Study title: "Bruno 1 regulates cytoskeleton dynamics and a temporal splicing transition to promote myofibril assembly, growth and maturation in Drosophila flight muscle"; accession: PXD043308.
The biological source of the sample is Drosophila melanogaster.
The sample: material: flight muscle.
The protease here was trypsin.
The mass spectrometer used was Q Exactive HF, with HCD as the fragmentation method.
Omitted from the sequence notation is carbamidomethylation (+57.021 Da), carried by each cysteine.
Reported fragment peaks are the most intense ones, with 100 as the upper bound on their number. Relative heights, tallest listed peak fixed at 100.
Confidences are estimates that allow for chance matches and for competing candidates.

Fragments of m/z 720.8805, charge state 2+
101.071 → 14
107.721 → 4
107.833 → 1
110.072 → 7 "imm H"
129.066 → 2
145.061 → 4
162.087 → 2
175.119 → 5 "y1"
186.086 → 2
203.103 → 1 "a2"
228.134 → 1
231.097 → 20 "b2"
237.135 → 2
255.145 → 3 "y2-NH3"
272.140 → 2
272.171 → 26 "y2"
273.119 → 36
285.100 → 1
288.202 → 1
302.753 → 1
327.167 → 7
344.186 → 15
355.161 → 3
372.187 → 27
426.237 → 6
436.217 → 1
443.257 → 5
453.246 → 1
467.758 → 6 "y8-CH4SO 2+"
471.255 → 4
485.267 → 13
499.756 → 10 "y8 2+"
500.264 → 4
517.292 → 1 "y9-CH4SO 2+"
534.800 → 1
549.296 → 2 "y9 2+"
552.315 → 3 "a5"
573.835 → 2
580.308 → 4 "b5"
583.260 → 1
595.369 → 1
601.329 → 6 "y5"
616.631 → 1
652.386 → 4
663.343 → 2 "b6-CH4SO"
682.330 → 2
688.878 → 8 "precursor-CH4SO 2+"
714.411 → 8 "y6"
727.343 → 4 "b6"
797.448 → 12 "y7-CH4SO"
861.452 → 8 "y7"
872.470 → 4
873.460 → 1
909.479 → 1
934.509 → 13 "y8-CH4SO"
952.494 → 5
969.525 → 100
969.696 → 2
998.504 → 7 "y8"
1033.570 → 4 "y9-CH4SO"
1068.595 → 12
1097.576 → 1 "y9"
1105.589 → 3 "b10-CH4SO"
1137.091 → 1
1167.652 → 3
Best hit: TEIVHM[+15.9949]ITVEPR
Assignment confidence: confident, 99%
Modifications: oxidation on M6; Chemical formula: C62H105N17O20S; Matched intensity: 36%; Backbone bonds with an ion: 8 of 11; From protein: Stretchin-Mlck, isoform R (Strn-Mlck, A1ZA73); Precursor neutral mass: 1439.746 Da; Order not fixed by the main ion series: T1-E2, T8-E10
Looks chimeric with: SGQVVPGYGHAVLR, charge 2, m/z 720.39; its peaks: 145.06 is b2; 273.12 is b3; 288.20 is y2; 372.19 is b4; 471.26 is b5; 595.37 is y5; 652.39 is y6; 872.47 is y8; 969.53 is y9; 1068.60 is y10